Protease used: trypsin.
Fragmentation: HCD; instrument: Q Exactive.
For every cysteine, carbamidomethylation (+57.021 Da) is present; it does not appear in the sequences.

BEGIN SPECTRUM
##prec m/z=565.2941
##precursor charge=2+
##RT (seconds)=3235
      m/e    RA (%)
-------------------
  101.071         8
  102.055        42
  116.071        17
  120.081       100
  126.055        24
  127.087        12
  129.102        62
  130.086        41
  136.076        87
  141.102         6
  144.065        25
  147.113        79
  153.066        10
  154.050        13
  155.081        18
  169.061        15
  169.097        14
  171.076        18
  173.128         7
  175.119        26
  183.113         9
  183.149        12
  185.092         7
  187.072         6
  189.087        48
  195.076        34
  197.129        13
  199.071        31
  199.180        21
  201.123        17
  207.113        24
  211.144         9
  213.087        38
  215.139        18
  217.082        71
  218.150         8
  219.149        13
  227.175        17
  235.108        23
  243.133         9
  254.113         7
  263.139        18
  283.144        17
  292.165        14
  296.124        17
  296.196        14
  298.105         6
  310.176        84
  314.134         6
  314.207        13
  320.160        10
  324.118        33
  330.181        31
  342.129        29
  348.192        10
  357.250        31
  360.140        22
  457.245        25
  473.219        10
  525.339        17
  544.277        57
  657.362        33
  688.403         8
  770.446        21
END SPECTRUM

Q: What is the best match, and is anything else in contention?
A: [Acetyl]-TSEIISFYK [very strong, 99%]

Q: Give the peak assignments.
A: 102.055 -> immonium E | 116.071 -> a_1 | 120.081 -> immonium F | 129.102 -> y_1-H2O | 130.086 -> y_1-NH3 | 136.076 -> immonium Y | 144.065 -> b_1 | 147.113 -> y_1 | 173.128 -> int IS-CO | 183.113 -> int IS-H2O | 189.087 -> int SE-CO | 199.071 -> int SE-H2O | 199.180 -> int II-CO | 201.123 -> int IS | 207.113 -> int SF-CO | 213.087 -> b_2-H2O | 215.139 -> int EI-CO | 217.082 -> int SE | 227.175 -> int II | 235.108 -> int SF | 243.133 -> int EI | 292.165 -> y_2-H2O | 296.196 -> int IIS-H2O | 310.176 -> y_2 | 314.207 -> int IIS | 330.181 -> int ISF-H2O | 342.129 -> b_3-H2O | 348.192 -> int ISF | 360.140 -> b_3 | 457.245 -> y_3 | 473.219 -> b_4 | 544.277 -> y_4 | 657.362 -> y_5 | 770.446 -> y_6